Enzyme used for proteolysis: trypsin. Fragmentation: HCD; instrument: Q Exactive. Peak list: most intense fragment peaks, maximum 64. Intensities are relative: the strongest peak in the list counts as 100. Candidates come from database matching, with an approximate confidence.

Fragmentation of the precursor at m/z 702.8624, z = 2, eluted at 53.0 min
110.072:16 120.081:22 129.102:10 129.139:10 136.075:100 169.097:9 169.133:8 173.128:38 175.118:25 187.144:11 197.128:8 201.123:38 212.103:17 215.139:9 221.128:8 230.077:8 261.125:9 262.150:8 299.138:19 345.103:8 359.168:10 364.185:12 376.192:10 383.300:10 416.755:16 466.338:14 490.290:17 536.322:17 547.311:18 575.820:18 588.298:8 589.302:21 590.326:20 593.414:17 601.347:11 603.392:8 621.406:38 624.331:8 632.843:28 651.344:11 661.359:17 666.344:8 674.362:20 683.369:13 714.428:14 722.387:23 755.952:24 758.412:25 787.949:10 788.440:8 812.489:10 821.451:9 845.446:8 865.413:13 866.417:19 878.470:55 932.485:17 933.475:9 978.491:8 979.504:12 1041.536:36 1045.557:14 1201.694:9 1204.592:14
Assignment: SLYYGVADFTLR
Probability: 99%
Molecular formula: C66H97N15O19
Calculated mass: 1403.7085 Da
Explained intensity: 37%
Cleavage: one end was not made by the enzyme
Annotated peaks: 175.118 y1; 536.322 y4; 651.344 y5; 722.387 y6; 821.451 y7; 878.470 y8; 1041.536 y9; 1204.592 y10; 201.123 b2; 364.185 b3; 173.128 a2; 120.081 imm F; 136.075 imm Y